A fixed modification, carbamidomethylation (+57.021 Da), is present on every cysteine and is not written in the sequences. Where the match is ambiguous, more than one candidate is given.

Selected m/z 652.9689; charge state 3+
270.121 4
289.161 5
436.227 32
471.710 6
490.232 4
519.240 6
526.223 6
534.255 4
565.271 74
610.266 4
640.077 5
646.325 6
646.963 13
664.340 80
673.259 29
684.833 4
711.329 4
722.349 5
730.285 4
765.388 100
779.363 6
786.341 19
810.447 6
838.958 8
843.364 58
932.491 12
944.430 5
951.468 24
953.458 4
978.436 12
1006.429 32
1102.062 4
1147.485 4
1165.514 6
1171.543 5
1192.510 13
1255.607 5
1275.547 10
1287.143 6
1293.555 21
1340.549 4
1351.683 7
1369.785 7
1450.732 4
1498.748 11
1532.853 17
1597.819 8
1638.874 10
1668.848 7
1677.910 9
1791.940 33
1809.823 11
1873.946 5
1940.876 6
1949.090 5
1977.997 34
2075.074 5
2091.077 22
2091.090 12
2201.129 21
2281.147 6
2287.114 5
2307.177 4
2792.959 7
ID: TAHSEM(+15.99)IGYWTVEFGGR
ID confidence: 99%
PTMs: oxidation on M6
Calculated mass: 1955.8836 Da
Mass error: +0.7 ppm
Share of listed intensity explained: 60%
Cleavages seen: 10 of 16
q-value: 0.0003
Source protein: Protein NipSnap homolog 3B (Nipsnap3b, Q9CQE1)
Location: 64-80
Species: Mus musculus
Residues the ladder does not order: T1-E5, G15-R17
Peak labels: 289.161 (y3); 436.227 (y4); 526.223 (b5); 565.271 (y5); 646.325 (y6-H2O); 646.963 (precursor-H2O³⁺); 664.340 (y6); 673.259 (b6); 722.349 (b7-CH4SO); 765.388 (y7); 779.363 (b8-CH4SO); 786.341 (b7); 843.364 (b8); 951.468 (y8); 978.436 (a9); 1006.429 (b9); 1171.543 (y10); 1192.510 (b10); 1275.547 (b11-H2O); 1293.555 (b11)

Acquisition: The analysed material came from Mus musculus. Sample details: treatment: proximity-dependent biotinylation of Lima1 interactors; extract: anti-biotin antibody enrichment of biotinylated peptides. Proteins were cut into peptides with trypsin. Recorded on timsTOF Pro. Peaks come from MaxQuant's processed lists, in which most multiply charged fragments are given as 1+.